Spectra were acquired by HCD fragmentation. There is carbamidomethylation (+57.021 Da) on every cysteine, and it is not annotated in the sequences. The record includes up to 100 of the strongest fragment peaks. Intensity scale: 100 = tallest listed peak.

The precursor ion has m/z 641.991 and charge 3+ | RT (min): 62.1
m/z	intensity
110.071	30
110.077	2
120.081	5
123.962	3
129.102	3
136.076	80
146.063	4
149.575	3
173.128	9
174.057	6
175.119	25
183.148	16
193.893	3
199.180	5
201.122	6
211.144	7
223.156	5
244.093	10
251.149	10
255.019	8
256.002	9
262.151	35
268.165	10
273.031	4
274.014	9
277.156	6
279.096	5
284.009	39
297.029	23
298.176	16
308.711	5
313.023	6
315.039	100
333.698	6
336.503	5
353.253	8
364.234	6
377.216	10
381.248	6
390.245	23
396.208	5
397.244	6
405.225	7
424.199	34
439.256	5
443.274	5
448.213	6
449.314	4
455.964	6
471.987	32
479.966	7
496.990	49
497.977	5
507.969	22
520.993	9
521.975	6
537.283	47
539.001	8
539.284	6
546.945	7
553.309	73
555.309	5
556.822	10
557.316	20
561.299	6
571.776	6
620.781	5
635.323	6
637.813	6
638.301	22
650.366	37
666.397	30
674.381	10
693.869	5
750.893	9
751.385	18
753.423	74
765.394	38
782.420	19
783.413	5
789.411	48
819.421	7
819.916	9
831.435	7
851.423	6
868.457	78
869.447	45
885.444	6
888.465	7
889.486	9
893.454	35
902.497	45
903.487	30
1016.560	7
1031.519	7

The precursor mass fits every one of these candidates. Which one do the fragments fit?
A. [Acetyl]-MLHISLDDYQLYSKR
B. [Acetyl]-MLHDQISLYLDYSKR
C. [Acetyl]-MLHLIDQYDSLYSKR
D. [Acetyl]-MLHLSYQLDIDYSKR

It's C: [Acetyl]-MLHLIDQYDSLYSKR.

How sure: very high, 98%
Explained peaks: 175.119 -> y1+, 390.245 -> y3+, 553.309 -> y4+, 277.156 -> y4++, 666.397 -> y5+, 333.698 -> y5++, 753.423 -> y6+, 377.216 -> y6++, 868.457 -> y7+, 1031.519 -> y8+, 637.813 -> y10++, 750.893 -> y12++, 819.421 -> y13++, 174.057 -> b1+, 424.199 -> b3+, 537.283 -> b4+, 650.366 -> b5+, 765.394 -> b6+, 893.454 -> b7+, 851.423 -> y7-NH3+, 571.776 -> y9-NH3++, 620.781 -> b10-H2O++, 146.063 -> a1+, 396.208 -> a3+, 173.128 -> int(SL-CO), 201.122 -> int(SL), 223.156 -> int(LH-CO), 244.093 -> int(DQ), 251.149 -> int(LH), 279.096 -> int(YD), 364.234 -> int(LHL), 110.071 -> Imm-H, 136.076 -> Imm-Y, 819.916 -> y13++ 13C